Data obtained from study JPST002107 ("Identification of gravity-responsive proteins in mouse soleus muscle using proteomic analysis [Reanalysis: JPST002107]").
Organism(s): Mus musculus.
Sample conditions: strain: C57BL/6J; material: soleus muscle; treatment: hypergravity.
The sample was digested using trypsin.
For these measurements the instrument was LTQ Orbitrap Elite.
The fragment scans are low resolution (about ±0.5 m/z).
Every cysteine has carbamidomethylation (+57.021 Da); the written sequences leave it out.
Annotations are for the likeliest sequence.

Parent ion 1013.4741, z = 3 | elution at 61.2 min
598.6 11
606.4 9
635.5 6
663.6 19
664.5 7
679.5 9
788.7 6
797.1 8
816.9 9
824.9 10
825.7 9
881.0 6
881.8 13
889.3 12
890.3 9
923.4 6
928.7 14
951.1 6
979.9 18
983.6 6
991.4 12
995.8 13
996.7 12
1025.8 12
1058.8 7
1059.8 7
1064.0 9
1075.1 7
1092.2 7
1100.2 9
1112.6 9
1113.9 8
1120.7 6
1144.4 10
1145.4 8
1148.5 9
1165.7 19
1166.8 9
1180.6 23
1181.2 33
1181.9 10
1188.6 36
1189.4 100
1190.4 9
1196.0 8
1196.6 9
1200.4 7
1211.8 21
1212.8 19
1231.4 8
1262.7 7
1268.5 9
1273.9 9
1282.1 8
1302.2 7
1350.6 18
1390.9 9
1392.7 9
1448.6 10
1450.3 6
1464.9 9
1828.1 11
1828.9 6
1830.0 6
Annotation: 1188.6 [y25++]; 1211.8 [y13+]; 1212.8 [y13+ isotope]; 663.6 [b8+]; 928.7 [y10+]; 991.4 [y21++]; 889.3 [y19++]; 1828.1 [b20+]; 1390.9 [b15+]; 1112.6 [b24++]; 1262.7 [b14+]; 1058.8 [b12+]; 664.5 [b8+ isotope]; 635.5 [a8+]
Sequence: GLP(+15.99)GPPGAP(+15.99)GPQGFQGPPGEPGEP(+15.99)GGSGPMGPR (25%); alternatively GLP(+15.99)GPP(+15.99)GAPGPQGFQGPPGEPGEP(+15.99)GGSGPMGPR (10%)
Observed mass: 3037.400 Da